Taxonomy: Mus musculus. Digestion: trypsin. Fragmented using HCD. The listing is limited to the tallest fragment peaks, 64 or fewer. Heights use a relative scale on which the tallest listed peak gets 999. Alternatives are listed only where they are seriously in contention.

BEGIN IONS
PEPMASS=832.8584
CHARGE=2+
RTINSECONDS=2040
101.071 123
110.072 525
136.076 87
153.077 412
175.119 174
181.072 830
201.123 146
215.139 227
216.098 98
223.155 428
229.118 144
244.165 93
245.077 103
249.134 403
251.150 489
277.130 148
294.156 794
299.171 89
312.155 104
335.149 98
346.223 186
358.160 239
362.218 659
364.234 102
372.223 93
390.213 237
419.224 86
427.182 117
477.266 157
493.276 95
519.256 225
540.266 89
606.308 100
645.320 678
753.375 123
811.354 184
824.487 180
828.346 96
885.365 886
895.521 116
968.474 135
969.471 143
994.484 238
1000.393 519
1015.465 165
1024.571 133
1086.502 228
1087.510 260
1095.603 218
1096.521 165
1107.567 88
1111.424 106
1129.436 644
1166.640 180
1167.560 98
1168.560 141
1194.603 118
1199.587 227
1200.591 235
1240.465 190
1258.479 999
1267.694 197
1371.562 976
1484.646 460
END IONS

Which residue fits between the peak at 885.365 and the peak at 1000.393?
The spacing of 115.028 matches aspartate (D), whose residue mass is 115.027.

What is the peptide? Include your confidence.
- (carb)-HLLEEDGGSYWC(cam)R, 0.90

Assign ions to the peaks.
mz,ion
175.119,y1
335.149,y2
828.346,y6
885.365,y7
1000.393,y8
1129.436,y9
1258.479,y10
1371.562,y11
1484.646,y12
181.072,b1
294.156,b2
1111.424,y9-H2O
1240.465,y10-H2O
153.077,a1
245.077,int ED
110.072,immonium H
136.076,immonium Y

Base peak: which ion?
Identity of m/z 1258.479: y10 - the last 10 residues (EEDGGSYWCR), charge 1+.

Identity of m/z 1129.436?
The peak at m/z 1129.436 is y9: the last 9 residues (EDGGSYWCR), charge 1+.

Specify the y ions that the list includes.
y1, y2, y6, y7, y8, y9, y10, y11 and y12.